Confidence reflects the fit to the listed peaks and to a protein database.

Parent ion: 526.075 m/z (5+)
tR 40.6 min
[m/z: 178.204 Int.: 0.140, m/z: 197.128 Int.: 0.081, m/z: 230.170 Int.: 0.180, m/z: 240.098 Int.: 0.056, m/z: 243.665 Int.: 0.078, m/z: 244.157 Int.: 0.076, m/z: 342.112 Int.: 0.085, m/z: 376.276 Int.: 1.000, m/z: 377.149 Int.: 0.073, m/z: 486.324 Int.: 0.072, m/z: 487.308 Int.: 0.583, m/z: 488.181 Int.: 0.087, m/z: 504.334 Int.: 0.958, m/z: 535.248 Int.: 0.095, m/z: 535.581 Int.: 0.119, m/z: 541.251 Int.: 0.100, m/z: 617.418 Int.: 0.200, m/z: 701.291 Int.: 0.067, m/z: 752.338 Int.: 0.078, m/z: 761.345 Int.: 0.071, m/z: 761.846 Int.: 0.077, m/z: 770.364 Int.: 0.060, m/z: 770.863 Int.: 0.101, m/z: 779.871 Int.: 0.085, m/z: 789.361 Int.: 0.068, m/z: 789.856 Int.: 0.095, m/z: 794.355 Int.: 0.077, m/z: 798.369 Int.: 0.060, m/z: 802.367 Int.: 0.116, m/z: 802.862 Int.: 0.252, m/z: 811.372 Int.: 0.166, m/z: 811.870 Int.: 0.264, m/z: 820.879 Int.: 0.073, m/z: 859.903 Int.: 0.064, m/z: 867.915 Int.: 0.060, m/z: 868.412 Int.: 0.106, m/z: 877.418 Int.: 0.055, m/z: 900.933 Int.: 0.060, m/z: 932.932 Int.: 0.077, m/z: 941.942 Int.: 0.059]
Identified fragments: 376.276 is y1 +K[+229.1629], 504.334 is y2 +Q, 617.418 is y3 +L, 377.149 is b3 +QTM[+15.9949], 486.324 is y2-H2O, 487.308 is y2-NH3, 244.157 is y2-NH3^2, 488.181 is b4-NH3, 701.291 is b6-H2O, 761.345 is b13-NH3^2, 811.372 is b14-H2O^2, 811.870 is b14-NH3^2, 867.915 is b15-H2O^2, 868.412 is b15-NH3^2, 932.932 is b16-NH3^2, 230.170 is whole tag, 761.846 is b13-NH3^2 iso1
Top hit: QTM[+15.9949]QVDEHARPQTTLEQLQK[+229.1629] [60%]
Precursor neutral mass: 2625.339 Da

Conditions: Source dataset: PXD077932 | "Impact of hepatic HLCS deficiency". The sample material stems from Mus musculus. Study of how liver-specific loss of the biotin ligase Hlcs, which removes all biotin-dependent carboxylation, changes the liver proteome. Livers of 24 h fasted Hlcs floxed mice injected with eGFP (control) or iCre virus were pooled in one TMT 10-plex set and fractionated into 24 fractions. Digestion was done with trypsin. MS2 spectra: HCD, acquired on Orbitrap Fusion Lumos.